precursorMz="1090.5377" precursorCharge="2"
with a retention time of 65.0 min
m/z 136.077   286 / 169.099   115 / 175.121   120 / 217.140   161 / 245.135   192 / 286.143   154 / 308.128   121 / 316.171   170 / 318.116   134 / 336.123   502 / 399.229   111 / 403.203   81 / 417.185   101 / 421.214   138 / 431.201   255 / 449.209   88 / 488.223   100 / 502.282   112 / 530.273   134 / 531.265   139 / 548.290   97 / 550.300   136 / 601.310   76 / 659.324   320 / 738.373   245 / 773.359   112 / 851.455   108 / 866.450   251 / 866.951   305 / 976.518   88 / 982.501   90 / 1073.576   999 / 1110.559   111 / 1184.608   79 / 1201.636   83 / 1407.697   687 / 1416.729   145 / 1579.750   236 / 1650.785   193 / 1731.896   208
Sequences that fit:
* LMADVAGDPAEQMISTMMLR, 0.90
Bond coverage: 11 of 19; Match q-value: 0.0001; Observed mass: 2179.061 Da; Order not fixed by the main ion series: L1-M2, G7-D8, P9-E11, S15-L19
Fragment matches: 1407.70 (y12), 431.20 (b4), 738.37 (y6), 1579.75 (y14), 1650.79 (y15), 245.14 (b2), 316.17 (b3), 217.14 (a2), 286.14 (internal-ADV), 318.12 (internal-MAD), 530.27 (b5), 175.12 (y1), 773.36 (b8), 1110.56 (y9), 851.46 (y7), 417.19 (internal-MADV), 982.50 (y8), 403.20 (a4), 601.31 (b6)

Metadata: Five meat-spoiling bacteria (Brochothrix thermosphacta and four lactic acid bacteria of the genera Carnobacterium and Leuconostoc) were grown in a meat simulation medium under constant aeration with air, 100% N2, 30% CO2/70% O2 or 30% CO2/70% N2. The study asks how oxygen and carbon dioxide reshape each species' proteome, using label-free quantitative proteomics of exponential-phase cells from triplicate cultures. The sample: material: bacterial cells; medium: meat simulation medium; time: exponential growth phase. Digestion protease: trypsin. MS/MS on Q Exactive HF-X, fragmentation by HCD.